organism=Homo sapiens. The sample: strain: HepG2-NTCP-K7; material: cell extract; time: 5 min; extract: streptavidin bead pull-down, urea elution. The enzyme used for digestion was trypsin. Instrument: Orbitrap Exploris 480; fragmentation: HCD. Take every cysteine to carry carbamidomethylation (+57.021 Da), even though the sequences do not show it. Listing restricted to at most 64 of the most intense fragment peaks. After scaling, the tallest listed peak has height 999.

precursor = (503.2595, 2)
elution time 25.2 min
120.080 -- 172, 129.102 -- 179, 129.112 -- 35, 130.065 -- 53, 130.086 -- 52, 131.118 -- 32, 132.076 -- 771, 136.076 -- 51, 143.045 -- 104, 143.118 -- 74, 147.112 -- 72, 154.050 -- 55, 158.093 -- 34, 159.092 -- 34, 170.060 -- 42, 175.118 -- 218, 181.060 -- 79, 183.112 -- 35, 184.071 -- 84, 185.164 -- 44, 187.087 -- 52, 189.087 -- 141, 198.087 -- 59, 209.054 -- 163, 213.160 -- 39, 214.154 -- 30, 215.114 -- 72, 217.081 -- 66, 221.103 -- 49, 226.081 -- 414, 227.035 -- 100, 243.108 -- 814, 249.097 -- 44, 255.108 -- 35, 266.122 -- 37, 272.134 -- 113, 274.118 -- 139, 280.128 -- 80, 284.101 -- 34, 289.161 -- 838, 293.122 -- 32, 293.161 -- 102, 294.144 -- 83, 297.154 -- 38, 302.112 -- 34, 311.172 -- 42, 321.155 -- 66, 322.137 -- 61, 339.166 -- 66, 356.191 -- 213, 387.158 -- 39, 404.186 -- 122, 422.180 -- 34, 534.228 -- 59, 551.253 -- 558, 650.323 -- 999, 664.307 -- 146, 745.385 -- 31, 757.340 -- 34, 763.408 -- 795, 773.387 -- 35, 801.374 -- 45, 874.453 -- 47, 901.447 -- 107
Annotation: 175.118 (y1 +R) | 289.161 (y2 +N) | 404.186 (y3 +D) | 551.253 (y4 +F) | 650.323 (y5 +V) | 763.408 (y6 +I) | 243.108 (b2 +NQ) | 356.191 (b3 +I) | 158.093 (y1-NH3) | 272.134 (y2-NH3) | 387.158 (y3-NH3) | 534.228 (y4-NH3) | 745.385 (y6-H2O) | 226.081 (b2-NH3) | 339.166 (b3-NH3) | 215.114 (a2) | 185.164 (internal IV-CO) | 213.160 (internal IV) | 120.080 (imm F) | 129.112 (imm R)
Leading candidate: NQIVFDNR
Certainty: firm
Competing matches: none
Elemental formula: C43H68N14O14
Intensity explained: 61%
Bonds covered: 6 of 7
Source protein: Protein enabled homolog (ENAH, Q8N8S7)
Protein positions: 520-527
Observed mass: 1004.504 Da